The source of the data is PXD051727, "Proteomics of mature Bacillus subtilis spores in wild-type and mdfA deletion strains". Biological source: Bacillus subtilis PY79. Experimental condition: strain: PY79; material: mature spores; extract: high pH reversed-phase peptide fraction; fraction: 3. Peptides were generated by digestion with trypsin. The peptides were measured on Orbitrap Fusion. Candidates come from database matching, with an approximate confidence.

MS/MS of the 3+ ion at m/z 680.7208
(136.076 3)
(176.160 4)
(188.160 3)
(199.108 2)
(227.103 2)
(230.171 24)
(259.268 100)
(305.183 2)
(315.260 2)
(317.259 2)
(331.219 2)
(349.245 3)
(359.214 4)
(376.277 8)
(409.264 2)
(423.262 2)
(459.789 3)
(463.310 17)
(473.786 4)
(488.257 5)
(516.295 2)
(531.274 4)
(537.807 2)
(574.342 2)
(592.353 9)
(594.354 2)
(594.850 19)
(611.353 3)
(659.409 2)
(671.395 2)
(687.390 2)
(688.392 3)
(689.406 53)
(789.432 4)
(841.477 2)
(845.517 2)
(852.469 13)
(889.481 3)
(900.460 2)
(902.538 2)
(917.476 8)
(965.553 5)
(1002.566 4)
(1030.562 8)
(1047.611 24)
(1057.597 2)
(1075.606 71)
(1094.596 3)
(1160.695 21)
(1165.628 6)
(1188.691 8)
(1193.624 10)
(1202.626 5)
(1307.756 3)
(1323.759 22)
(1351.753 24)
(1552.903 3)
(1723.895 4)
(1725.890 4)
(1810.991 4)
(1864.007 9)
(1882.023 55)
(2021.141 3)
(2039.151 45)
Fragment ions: 376.277 [y1 +K[TMT6plex]], 463.310 [y2 +S], 592.353 [y3 +E], 689.406 [y4 +P], 852.469 [y5 +Y], 965.553 [y6 +L], 1094.596 [y7 +E], 1552.903 [y9 +K[TMT6plex]T], 841.477 [y10^2 +E], 359.214 [b1 +[TMT6plex]-E], 488.257 [b2 +E], 845.517 [b3 +K[TMT6plex]], 423.262 [b3^2], 473.786 [b4^2 +T], 1075.606 [b5 +E], 1188.691 [b6 +L], 594.850 [b6^2], 1351.753 [b7 +Y], 789.432 [b9^2 +PE], 574.342 [y3-H2O], 671.395 [y4-H2O], 1057.597 [b5-H2O], 331.219 [a1], 1047.611 [a5], 1160.695 [a6], 1323.759 [a7], 136.076 [Y immonium], 230.171 [tag ion]
Leading candidate: [TMT6plex]-EEK[TMT6plex]TELYPESK[TMT6plex] (very high)
Elemental formula: C83[13C]12H153N16[15N]3O29 | Error: +0.5 ppm | Bonds covered: 10 of 10 | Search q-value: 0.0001 | Source protein: Quinol oxidase subunit 1 (qoxB, P34956) | Taxon: Bacillus subtilis | Measured neutral mass: 2039.141 Da